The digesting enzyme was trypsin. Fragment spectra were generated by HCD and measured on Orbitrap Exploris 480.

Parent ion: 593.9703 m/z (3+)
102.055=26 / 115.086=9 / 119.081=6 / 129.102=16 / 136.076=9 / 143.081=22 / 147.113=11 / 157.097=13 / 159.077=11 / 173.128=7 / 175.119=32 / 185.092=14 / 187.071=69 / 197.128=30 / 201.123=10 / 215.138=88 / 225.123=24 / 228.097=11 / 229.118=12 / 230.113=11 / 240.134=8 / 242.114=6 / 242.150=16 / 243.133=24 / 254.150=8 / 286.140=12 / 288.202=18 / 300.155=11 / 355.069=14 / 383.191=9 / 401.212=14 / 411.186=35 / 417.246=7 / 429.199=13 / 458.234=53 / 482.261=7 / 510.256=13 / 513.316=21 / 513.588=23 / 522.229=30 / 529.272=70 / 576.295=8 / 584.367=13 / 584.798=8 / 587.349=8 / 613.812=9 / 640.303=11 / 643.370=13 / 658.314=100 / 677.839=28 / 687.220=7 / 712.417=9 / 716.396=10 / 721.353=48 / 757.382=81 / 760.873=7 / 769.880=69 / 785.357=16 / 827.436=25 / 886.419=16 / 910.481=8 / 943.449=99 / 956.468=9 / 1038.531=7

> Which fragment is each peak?
175.119 [y1] | 288.202 [y2] | 417.246 [y3] | 587.349 [y5] | 716.396 [y6] | 910.481 [y7] | 1038.531 [y9] | 613.812 [y11++] | 677.839 [y13++] | 721.353 [y14++] | 769.880 [y15++] | 513.588 [y15+++] | 143.081 [b2] | 242.150 [b3] | 760.873 [y15-H2O++] | 115.086 [a2] | 230.113 [int. TGA] | 242.114 [int. PSG] | 300.155 [int. EAV] | 429.199 [int. EAVE] | 102.055 [imm E]

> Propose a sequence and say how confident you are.
AAVPSGASTGAH[+57.0215]EAVELR (prob. 0.90)